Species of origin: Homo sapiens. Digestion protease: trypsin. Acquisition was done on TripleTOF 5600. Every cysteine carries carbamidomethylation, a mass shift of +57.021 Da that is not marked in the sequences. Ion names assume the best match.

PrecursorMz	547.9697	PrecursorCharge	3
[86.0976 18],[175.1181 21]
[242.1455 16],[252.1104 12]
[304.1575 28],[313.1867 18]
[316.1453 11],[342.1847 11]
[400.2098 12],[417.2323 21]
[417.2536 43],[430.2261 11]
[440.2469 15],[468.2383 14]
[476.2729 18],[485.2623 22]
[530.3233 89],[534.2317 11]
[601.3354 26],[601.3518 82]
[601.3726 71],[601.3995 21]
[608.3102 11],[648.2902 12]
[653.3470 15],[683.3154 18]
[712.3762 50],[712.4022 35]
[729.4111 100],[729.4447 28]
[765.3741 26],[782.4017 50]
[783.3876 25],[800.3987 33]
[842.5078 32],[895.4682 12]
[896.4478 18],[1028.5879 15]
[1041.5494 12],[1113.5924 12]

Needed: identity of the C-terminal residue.
It is arginine (R).

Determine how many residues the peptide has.
Peptide length = 15 residues.

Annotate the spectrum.
175.12 y_1+ | 304.16 y_2+ | 417.25 y_3+ | 530.32 y_4+ | 601.37 y_5+ | 729.41 y_6+ | 842.51 y_7+ | 1028.59 y_9+ | 485.26 b_5+ | 800.40 b_8+ | 1041.55 b_10+ | 400.21 y_3-NH3+ | 712.40 y_6-NH3+ | 468.24 b_5-NH3+ | 782.40 b_8-H2O+ | 783.39 b_8-NH3+ | 895.47 b_9-H2O+ | 896.45 b_9-NH3+ | 313.19 int LQA | 316.15 int VES | 86.10 imm(L/I)

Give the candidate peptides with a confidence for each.
LGTNVESVLQAIIER
Confidence: firm, 99%

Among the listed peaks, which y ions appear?
y1, y2, y3, y4, y5, y6, y7 and y9.

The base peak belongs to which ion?
The peak at m/z 729.4111 is assigned to y_6+, which represents the last 6 residues (QAIIER), charge 1+.

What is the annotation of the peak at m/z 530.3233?
m/z 530.3233 represents y_4+, namely the last 4 residues (IIER), charge 1+.

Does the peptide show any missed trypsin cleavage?
No.